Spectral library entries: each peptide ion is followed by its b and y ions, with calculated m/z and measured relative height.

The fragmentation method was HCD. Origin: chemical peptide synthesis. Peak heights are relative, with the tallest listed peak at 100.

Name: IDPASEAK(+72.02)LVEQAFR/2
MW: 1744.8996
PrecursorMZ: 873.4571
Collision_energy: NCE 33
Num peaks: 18
175.119 84 y1
229.118 46 b2
322.187 38 y2
326.171 29 b3
393.224 29 y3
397.208 8 b4
484.240 11 b5
521.283 50 y4
650.326 95 y5
684.320 11 b7
749.394 86 y6
862.478 100 y7
884.436 17 b8
1062.594 51 y8
1133.631 82 y9
1262.674 34 y10
1349.706 54 y11
1420.743 19 y12

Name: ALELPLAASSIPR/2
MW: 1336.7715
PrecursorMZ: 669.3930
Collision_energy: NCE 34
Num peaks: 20
175.119 3 y1
185.128 44 b2
272.172 7 y2
314.171 35 b3
385.256 1 y3
427.255 2 b4
456.269 8 y9++
472.288 3 y4
512.811 1 y10++
524.308 1 b5
559.320 7 y5
577.332 1 y11++
630.357 11 y6
637.392 1 b6
701.394 18 y7
779.466 1 b8
814.478 9 y8
911.531 100 y9
1024.615 8 y10
1153.658 7 y11

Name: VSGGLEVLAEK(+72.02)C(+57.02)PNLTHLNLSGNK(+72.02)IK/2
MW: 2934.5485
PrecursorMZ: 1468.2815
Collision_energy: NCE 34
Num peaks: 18
147.113 8 y1
187.108 9 b2
301.151 26 b4
414.235 24 b5
460.313 21 y3
543.277 100 b6
574.356 10 y4
631.377 27 y5
642.346 45 b7
718.409 43 y6
755.430 17 b8
831.493 13 y7
945.536 49 y8
955.509 8 b10
1058.620 26 y9
1195.679 45 y10
1296.727 23 y11
1620.907 41 y14

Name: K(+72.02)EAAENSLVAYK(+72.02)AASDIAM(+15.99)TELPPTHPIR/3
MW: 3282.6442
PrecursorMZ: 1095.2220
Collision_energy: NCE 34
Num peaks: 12
175.119 38 y1
330.166 30 b2
385.256 33 y3
401.203 50 b3
409.238 11 y7++
472.240 10 b4
715.326 9 b6
817.468 100 y7
930.552 25 y8
1014.510 12 b9
1059.595 11 y9
1378.715 11 y12

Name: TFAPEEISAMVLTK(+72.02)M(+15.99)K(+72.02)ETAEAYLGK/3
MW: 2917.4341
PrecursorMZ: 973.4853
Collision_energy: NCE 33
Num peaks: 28
147.113 23 y1
204.134 81 y2
249.123 100 b2
317.218 75 y3
320.160 24 b3
417.213 2 b4
480.282 46 y4
551.319 40 y5
664.824 6 y11++
675.298 11 b6
680.361 32 y6
751.398 35 y7
764.882 14 y12++
788.383 13 b7
852.446 54 y8
875.415 6 b8
946.452 16 b9
981.489 56 y9
1077.492 12 b10
1176.561 10 b11
1181.605 56 y10
1251.621 3 y21++
1289.645 7 b12
1328.640 35 y11
1528.756 14 y12
1629.804 15 y13
1742.888 8 y14
1841.957 4 y15

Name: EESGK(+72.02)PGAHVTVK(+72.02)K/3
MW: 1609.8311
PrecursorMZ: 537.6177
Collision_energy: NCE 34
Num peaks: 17
147.113 7 y1
259.092 5 b2
347.229 14 y2
392.240 8 y6++
427.758 4 y7++
446.297 4 y3
456.269 9 y8++
504.795 100 y9++
547.345 14 y4
604.854 6 y10++
633.364 2 y11++
646.413 10 y5
676.880 7 y12++
783.472 7 y6
854.509 2 y7
911.531 6 y8
1008.584 27 y9

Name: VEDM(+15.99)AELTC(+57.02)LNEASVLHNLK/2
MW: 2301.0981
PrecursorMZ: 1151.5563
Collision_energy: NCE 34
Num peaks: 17
147.113 14 y1
229.118 21 b2
260.197 5 y2
344.145 71 b3
374.240 47 y3
491.181 18 b4
511.299 100 y4
562.218 19 b5
624.383 85 y5
691.260 22 b6
723.451 18 y6
810.483 35 y7
881.520 33 y8
905.392 5 b8
1010.563 22 y9
1124.606 47 y10
1237.690 29 y11

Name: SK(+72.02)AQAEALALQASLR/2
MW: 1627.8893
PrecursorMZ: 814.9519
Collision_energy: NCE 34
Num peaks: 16
175.119 59 y1
288.155 73 b2
288.203 8 y2
359.193 52 b3
375.235 12 y3
446.272 19 y4
487.251 10 b4
574.331 20 y5
687.415 26 y6
758.452 66 y7
871.536 65 y8
942.573 69 y9
1071.616 90 y10
1142.653 100 y11
1270.711 56 y12
1341.749 91 y13